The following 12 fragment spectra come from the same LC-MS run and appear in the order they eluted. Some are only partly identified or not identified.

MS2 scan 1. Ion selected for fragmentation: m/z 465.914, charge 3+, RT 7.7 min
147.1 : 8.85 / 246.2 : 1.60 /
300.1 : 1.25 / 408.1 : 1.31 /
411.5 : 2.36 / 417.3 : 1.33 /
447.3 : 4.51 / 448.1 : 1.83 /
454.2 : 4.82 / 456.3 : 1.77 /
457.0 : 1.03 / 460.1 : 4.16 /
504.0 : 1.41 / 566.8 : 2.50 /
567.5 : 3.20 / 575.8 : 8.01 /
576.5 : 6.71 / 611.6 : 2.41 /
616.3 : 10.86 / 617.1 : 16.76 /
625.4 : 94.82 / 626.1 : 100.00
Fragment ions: y1 147.1, b10++ 575.8, b11++ 625.4, b10-H2O++ 566.8, b11-H2O++ or y6-H2O 616.3, precursor-H2O+++ 460.1
Candidate: KIRHNIEDGSVQ
How sure: fairly high
Modifications: none
Protein: Green fluorescent protein (GFP, P42212)
Organism: Aequorea victoria
Residues whose order the peaks leave open: K1-S10

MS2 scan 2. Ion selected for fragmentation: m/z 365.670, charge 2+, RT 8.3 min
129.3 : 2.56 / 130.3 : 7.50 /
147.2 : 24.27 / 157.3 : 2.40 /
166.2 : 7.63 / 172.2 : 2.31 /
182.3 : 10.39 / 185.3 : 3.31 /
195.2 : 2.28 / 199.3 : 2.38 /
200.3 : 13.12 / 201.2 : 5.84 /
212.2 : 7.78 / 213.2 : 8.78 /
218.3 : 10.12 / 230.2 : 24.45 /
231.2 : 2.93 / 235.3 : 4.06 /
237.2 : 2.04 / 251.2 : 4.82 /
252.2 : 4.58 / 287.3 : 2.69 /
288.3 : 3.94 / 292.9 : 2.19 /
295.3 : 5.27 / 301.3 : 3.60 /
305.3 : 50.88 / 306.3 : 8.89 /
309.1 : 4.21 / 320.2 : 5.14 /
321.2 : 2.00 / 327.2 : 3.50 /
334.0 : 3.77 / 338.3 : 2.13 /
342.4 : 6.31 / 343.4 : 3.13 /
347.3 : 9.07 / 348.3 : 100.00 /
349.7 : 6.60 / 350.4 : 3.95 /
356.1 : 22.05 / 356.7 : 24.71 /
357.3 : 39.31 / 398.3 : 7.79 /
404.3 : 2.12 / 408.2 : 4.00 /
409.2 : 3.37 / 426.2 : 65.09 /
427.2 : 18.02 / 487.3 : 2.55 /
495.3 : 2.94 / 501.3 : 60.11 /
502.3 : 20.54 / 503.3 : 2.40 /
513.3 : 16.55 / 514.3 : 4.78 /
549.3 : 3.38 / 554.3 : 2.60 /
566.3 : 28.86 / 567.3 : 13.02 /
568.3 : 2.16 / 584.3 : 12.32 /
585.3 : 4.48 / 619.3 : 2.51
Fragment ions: y1 147.2, y2 218.3, y3 305.3, y4 404.3, y5 501.3, b2 230.2, b3 327.2, b4 426.2, b5 513.3, b6 584.3, y2-H2O 200.3, y3-H2O 287.3, b2-H2O 212.2, b2-NH3 213.2, b4-H2O 408.2, b5-H2O 495.3, b6-H2O 566.3, precursor-H2O++ 356.7, b4 13C 427.2, y5 13C 502.3, b5 13C 514.3, b6 13C 585.3
Candidate: DNPVSAQ
How sure: high
Modifications: none
Residues whose order the peaks leave open: D1-N2

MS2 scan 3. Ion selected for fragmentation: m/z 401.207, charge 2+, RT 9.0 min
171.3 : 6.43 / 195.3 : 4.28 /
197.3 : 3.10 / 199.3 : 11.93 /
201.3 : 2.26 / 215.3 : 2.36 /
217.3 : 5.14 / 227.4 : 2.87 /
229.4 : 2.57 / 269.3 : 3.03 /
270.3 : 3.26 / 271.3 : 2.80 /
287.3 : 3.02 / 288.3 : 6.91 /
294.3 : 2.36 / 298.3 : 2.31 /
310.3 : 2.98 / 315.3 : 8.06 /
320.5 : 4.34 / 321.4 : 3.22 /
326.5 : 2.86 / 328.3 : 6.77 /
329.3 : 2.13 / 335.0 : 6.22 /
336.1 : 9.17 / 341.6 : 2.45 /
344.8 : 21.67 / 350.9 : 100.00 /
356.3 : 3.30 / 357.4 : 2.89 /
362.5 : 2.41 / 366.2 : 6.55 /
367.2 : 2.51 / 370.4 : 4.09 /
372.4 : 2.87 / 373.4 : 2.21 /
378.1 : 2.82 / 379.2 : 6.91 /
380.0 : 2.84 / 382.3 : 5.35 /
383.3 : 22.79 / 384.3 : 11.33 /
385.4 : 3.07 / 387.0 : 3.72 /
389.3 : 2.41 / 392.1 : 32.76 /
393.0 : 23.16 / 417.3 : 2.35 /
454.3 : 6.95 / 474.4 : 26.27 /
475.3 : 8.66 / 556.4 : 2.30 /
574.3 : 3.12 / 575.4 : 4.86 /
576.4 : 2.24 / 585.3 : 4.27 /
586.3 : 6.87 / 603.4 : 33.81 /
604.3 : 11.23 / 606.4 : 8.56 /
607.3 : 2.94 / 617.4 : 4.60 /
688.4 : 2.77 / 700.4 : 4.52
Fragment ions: y2 288.3, y3 417.3, y4 474.4, y5 603.4, y6 700.4, y6++ 350.9, b2 199.3, b3 328.3, y2-H2O 270.3, y5-NH3 586.3, b3-H2O 310.3, a2 171.3, precursor-H2O++ 392.1, y4 13C 475.3, y5 13C 604.3
Candidate: TPEGERL
How sure: high
Modifications: none
Protein: Endoplasmic reticulum chaperone BiP (HSPA5, P11021)
Organism: Homo sapiens
Residues whose order the peaks leave open: R6-L7

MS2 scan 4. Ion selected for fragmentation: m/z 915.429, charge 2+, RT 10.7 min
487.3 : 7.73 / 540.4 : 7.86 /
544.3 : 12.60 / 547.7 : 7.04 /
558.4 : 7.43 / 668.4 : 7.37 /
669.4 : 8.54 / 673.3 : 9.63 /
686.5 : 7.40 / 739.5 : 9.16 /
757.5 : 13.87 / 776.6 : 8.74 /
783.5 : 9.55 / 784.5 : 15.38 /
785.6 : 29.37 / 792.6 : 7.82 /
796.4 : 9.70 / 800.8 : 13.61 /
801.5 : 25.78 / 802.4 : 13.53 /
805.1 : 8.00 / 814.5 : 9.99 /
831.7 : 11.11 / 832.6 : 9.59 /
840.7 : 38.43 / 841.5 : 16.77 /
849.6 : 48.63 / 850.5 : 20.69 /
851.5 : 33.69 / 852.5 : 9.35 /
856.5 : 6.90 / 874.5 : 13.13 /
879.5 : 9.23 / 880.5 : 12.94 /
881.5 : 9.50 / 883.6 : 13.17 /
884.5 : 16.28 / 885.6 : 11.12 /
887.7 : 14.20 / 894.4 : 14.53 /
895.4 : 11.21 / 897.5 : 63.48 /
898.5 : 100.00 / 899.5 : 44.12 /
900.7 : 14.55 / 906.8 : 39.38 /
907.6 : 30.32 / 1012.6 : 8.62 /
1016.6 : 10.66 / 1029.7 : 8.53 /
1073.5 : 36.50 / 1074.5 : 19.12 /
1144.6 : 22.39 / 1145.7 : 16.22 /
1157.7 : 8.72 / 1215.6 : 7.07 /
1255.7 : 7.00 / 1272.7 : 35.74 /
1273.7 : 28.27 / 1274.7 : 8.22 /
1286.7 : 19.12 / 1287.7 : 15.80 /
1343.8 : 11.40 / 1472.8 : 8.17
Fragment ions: y5 487.3, y6 544.3, y7 673.3, y8 801.5, y10 1016.6, y11 1073.5, y12 1144.6, y13 1215.6, y14 1272.7, y16 1472.8, b5 558.4, b7 686.5, b8 757.5, b9 814.5, b11 1029.7, b12 1157.7, b13 1286.7, b14 1343.8, b16++ 785.6, b18++ 849.6, y8-H2O 783.5, y14-NH3 1255.7, b5-H2O 540.4, b7-H2O 668.4, b7-NH3 669.4, b8-H2O 739.5, b9-H2O 796.4, b10-NH3 884.5, b11-NH3 1012.6, precursor-H2O++ 906.8, y8 13C 802.4, b10-NH3 13C 885.6, y11 13C 1074.5, y12 13C 1145.7, y14 13C 1273.7, b13 13C 1287.7
Candidate: TQQSIGAAGSQKEGPEGAN
How sure: high
Modifications: none
Protein: CUGBP Elav-like family member 1 (CELF1, Q92879)
Organism: Homo sapiens
Residues whose order the peaks leave open: T1-Q3, S4-I5, S10-Q11, P15-E16, G17-A18

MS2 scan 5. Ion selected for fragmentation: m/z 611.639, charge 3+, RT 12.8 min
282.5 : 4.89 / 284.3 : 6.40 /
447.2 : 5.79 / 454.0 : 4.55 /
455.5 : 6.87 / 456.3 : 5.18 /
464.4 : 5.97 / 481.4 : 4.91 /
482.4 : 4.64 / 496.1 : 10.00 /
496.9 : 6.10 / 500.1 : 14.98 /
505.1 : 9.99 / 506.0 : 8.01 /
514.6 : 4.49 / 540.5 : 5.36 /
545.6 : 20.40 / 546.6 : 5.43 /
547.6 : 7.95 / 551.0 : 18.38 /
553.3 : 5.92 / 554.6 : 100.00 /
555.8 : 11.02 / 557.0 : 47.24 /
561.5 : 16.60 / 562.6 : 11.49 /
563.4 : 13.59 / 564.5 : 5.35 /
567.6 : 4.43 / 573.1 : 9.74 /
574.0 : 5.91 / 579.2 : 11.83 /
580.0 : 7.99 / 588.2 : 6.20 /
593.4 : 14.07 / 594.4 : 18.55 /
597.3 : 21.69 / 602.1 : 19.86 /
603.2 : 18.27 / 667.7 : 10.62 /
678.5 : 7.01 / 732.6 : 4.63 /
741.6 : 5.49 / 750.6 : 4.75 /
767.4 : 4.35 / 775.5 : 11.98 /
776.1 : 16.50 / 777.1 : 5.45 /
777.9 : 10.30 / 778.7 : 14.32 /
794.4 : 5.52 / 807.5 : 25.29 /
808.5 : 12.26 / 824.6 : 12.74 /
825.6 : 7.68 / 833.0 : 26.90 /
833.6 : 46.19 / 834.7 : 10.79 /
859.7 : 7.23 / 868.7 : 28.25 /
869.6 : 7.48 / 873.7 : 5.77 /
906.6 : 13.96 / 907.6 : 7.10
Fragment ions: y4 563.4, y5 678.5, y6 807.5, y7 906.6, y11++ 667.7, y13++ 775.5, y14++ 833.0, y14+++ 555.8, y15++ 868.7, b3 284.3, b5 500.1, b9++ 464.4, b14++ 777.9, b15+++ 557.0, y4 13C 564.5, y6 13C 808.5, y7 13C 907.6
Candidate: PADSEKNNAVEDRKLF
How sure: high
Modifications: none
Protein: CUGBP Elav-like family member 1 (CELF1, Q92879)
Organism: Homo sapiens
Residues whose order the peaks leave open: S4-E5, K6-A9, R13-K14

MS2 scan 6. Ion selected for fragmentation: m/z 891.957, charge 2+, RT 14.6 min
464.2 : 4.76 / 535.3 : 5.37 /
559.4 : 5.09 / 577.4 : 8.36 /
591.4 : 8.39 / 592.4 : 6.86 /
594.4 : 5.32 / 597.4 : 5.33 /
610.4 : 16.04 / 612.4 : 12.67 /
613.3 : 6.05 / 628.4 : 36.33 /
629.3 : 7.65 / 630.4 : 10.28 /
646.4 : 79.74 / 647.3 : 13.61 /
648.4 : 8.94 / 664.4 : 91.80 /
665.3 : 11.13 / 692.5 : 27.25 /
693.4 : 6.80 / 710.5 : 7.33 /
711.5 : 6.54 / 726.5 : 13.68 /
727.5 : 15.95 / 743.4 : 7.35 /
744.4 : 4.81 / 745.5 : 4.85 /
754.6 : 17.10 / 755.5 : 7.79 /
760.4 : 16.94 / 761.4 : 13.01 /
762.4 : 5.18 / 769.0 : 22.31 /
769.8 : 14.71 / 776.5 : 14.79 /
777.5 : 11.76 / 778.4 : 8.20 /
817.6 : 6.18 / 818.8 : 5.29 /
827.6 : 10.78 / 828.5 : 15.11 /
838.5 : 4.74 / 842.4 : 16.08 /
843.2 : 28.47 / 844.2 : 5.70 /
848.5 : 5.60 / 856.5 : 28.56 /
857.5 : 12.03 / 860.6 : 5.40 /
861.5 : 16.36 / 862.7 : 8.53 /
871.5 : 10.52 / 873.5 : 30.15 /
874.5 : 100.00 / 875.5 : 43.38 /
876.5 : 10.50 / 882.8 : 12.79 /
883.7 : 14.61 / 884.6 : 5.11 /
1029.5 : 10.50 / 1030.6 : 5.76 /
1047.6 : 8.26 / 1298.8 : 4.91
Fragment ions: y11 1029.5, b7 754.6, b16++ 769.0, a7 726.5, b7 13C 755.5, y11 13C 1030.6
Candidate: GKIVAERPGTNSTGPAPM
How sure: low

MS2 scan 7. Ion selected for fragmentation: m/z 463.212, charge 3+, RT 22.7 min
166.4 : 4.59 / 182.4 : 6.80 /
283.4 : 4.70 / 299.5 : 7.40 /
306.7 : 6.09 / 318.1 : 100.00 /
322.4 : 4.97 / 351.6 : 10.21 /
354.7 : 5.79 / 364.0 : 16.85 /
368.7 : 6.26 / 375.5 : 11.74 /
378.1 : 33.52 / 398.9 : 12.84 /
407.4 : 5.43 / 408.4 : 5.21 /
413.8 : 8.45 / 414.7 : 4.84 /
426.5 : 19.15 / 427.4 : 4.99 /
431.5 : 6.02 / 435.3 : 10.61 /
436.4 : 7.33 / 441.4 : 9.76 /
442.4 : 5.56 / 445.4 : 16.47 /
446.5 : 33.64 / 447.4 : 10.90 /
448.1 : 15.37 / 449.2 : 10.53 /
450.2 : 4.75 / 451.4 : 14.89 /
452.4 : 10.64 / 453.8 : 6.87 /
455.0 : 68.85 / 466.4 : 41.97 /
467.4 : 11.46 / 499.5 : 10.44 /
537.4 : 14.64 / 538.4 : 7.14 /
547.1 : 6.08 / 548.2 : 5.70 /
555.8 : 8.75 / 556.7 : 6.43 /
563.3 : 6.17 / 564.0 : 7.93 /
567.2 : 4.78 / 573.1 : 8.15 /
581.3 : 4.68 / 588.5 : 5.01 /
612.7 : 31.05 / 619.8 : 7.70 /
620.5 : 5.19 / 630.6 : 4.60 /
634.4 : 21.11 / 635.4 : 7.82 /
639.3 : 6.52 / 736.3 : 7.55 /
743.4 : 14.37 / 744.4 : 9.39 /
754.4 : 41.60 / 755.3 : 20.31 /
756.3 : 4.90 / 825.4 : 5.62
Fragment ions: y4 466.4, y5 537.4, y6 634.4, y6++ 318.1, y7++ 375.5, b5 639.3, b6 754.4, b6++ 378.1, b7++ 426.5, y4 13C 467.4, y6 13C 635.4, b6 13C 755.3
Candidate: GDRYFDPAN(deam)GKF
How sure: fairly high
Modifications: deamidation on N9
Protein: Elongation factor 2 (EEF2, P13639)
Organism: Homo sapiens
Residues whose order the peaks leave open: G1-F5, N9-F12

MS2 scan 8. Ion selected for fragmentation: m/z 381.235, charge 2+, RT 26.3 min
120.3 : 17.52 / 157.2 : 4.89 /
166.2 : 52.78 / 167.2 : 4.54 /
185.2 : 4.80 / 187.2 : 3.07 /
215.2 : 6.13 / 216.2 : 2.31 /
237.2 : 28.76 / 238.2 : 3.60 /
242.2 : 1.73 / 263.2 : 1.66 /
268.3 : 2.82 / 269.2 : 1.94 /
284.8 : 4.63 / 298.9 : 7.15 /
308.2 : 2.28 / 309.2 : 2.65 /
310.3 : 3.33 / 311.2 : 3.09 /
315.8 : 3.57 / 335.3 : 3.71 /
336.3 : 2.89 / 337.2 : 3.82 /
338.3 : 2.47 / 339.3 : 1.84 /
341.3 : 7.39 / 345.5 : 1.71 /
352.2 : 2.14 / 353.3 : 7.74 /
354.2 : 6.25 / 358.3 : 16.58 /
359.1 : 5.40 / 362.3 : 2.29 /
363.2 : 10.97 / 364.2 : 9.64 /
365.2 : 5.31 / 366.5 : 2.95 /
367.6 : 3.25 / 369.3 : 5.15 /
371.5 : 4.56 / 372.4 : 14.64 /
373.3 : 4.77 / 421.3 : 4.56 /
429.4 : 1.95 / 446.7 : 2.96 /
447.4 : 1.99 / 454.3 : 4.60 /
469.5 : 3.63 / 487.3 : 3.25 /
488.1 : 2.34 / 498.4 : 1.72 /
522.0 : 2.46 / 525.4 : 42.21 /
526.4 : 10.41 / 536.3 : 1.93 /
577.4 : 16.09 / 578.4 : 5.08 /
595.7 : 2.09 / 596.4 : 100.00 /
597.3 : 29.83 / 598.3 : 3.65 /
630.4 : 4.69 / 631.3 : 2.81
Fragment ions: y1 166.2, y2 237.2, y3 308.2, y4 421.3, y5 577.4, b2 185.2, b3 341.3, b4 454.3, b5 525.4, b6 596.4, a2 157.2, precursor-H2O++ 372.4, immonium F 120.3, b5 13C 526.4, b6 13C 597.3
Candidate: ALRLAAF
How sure: high
Modifications: none
Protein: Interleukin enhancer-binding factor 3 (ILF3, Q12906)
Organism: Homo sapiens
Residues whose order the peaks leave open: A1-L2

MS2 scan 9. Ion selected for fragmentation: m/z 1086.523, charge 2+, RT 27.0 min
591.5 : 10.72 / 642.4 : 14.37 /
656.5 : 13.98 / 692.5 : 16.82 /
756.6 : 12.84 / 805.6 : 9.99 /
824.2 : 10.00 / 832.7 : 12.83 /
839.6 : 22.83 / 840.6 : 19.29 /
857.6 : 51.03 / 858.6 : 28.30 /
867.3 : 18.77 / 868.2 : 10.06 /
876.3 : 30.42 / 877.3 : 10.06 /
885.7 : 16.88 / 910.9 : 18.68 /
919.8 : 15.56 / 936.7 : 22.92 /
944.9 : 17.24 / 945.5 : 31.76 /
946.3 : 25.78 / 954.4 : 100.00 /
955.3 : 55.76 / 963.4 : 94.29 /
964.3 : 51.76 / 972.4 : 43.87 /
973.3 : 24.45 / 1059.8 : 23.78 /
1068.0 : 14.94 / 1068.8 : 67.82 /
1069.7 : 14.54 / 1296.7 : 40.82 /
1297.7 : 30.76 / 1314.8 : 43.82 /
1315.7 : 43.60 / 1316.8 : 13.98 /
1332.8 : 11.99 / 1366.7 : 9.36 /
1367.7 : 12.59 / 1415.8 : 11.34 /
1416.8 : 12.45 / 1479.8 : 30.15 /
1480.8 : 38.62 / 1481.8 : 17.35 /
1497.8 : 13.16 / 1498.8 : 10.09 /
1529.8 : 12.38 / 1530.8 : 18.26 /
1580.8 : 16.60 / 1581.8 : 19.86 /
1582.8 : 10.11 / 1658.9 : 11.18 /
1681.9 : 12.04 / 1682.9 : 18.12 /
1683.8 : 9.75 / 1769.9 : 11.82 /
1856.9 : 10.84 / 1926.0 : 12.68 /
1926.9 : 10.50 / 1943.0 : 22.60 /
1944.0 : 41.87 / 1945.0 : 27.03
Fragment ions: y6 591.5, y7 692.5, y8 805.6, y9 876.3, y14 1315.7, y15 1416.8, y16 1530.8, y17 1658.9, b8 642.4, b9 756.6, b10 857.6, b11 954.4, b15 1296.7, b16 1367.7, b17 1480.8, b18 1581.8, b19 1682.9, b20 1769.9, b21 1856.9, b22 1944.0, b10-H2O 839.6, b11-H2O 936.7, b22-H2O 1926.0, b10 13C 858.6, y9 13C 877.3, b11 13C 955.3, b15 13C 1297.7, y14 13C 1316.8, b17 13C 1481.8, b18 13C 1582.8, b19 13C 1683.8, b22 13C 1945.0
Candidate: AAAASAAQNTPSGTN(-nh3)ALTTSSSPL
How sure: medium

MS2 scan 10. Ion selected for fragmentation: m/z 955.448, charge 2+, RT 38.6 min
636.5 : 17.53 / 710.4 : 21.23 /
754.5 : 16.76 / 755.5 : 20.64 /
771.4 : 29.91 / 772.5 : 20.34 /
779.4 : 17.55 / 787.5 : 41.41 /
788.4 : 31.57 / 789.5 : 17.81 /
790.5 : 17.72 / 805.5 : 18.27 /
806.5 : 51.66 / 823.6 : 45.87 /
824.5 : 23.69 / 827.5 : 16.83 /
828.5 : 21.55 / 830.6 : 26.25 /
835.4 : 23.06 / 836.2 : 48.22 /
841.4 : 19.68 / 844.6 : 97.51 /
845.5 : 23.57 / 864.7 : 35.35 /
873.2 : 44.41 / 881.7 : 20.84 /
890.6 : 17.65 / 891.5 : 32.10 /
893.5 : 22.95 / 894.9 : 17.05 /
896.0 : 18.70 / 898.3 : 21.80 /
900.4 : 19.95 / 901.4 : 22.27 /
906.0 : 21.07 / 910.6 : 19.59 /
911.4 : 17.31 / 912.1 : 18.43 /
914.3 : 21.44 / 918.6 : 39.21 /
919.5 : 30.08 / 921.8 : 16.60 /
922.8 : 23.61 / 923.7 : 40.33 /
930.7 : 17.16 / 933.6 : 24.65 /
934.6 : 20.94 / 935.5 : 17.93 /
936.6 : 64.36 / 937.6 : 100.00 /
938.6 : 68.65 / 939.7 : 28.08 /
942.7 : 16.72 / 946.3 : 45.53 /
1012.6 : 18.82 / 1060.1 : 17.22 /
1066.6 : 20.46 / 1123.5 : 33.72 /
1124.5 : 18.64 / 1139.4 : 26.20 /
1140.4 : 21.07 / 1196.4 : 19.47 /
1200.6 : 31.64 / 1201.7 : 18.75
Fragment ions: y7 710.4, y8 841.4, y9 898.3, y11 1066.6, y12 1123.5, b8 787.5, b9 844.6, b11 1012.6, b13 1200.6, b19++ 873.2, b9-NH3 827.5, precursor-H2O++ 946.3, b9 13C 845.5, y12 13C 1124.5, b13 13C 1201.7
Candidate: KGIGM(ox)GNIGPAGMGMEGIGF
How sure: fairly high
Modifications: oxidation on M5
Protein: Heterogeneous nuclear ribonucleoprotein M (HNRNPM, P52272)
Organism: Homo sapiens
Residues whose order the peaks leave open: K1-I8, P10-A11, G14-G19

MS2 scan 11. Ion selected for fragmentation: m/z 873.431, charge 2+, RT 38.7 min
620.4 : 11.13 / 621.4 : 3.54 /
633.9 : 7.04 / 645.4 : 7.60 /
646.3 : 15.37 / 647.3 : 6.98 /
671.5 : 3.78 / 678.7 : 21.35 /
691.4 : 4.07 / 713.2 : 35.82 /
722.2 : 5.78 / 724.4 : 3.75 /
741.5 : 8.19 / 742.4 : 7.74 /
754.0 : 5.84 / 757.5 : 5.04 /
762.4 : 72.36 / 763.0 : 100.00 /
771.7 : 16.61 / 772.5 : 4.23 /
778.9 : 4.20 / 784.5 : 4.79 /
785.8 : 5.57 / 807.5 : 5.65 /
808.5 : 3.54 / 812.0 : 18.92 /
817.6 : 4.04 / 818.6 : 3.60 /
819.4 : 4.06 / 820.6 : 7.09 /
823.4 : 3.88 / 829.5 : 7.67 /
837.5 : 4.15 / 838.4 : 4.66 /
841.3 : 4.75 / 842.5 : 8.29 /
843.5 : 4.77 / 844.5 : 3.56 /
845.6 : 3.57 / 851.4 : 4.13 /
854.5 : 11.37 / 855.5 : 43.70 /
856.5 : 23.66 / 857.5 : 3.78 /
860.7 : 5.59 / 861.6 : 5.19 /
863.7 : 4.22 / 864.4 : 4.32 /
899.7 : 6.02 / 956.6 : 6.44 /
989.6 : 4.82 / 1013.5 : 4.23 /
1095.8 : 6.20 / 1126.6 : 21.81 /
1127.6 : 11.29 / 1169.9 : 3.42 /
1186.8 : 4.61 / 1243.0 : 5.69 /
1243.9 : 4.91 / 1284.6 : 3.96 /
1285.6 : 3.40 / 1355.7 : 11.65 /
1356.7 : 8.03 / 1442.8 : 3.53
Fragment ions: y6 620.4, y9 989.6, b6 757.5, b8 1013.5, b9 1126.6, b11 1284.6, b12 1355.7, b13 1442.8, y6 13C 621.4, b9 13C 1127.6, b11 13C 1285.6, b12 13C 1356.7
Candidate: QLQQQMQQISAASVW
How sure: medium

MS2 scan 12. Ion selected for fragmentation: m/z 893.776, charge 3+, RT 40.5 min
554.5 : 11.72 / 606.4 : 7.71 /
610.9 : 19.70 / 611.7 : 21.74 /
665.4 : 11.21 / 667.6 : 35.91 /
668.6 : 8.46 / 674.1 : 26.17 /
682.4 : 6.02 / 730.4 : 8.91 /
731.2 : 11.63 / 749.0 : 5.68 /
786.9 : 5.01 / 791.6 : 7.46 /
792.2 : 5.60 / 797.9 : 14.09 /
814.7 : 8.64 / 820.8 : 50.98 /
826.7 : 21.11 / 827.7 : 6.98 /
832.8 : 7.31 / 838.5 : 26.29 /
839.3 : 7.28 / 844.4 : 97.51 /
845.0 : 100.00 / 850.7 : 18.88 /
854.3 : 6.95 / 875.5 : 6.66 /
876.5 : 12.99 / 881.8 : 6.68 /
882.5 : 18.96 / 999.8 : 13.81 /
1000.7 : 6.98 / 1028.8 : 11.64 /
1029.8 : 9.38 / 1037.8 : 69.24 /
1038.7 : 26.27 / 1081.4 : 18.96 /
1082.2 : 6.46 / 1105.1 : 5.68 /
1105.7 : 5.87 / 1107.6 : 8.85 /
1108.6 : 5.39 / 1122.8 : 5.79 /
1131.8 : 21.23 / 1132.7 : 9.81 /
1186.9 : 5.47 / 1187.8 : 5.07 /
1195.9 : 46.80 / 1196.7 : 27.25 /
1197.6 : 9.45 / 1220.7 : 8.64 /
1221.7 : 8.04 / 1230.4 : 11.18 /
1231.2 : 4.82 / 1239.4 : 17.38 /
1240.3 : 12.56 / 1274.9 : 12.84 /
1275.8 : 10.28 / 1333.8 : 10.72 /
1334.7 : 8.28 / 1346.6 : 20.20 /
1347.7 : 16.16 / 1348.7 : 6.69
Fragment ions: y6 606.4, y8 882.5, y12 1346.6, y12++ 674.1, y13++ 730.4, y14++ 786.9, y19++ 999.8, b6 682.4, b8 854.3, b11 1107.6, b12 1220.7, b12++ 610.9, b13 1333.8, b13++ 667.6, b19++ 1037.8, b20++ 1081.4, b21++ 1131.8, b22++ 1195.9, b23++ 1239.4, b24++ 1274.9, b11 13C 1108.6, b12 13C 1221.7, b13 13C 1334.7, y12 13C 1347.7
Candidate: QQNTPIGDGPVLLPDN(deam)HYLSTQSAL
How sure: fairly high
Modifications: deamidation on N16
Protein: Green fluorescent protein (GFP, P42212)
Organism: Aequorea victoria
Residues whose order the peaks leave open: Q1-I6, G7-D8, G9-V11, P14-H17, Y18-L19

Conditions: The sample under study is from Homo sapiens. Sample details: strain: MCF-10A; material: cells, GFP-CELF1 immunoprecipitate gel band; genotype: overexpression of GFP-tagged wild-type CELF1; extract: chymotrypsin digest. The peptides come from proteins digested with chymotrypsin. Which instrument and fragmentation? Orbitrap Fusion Lumos and CID. Expect fragment mass errors of up to 0.5 m/z.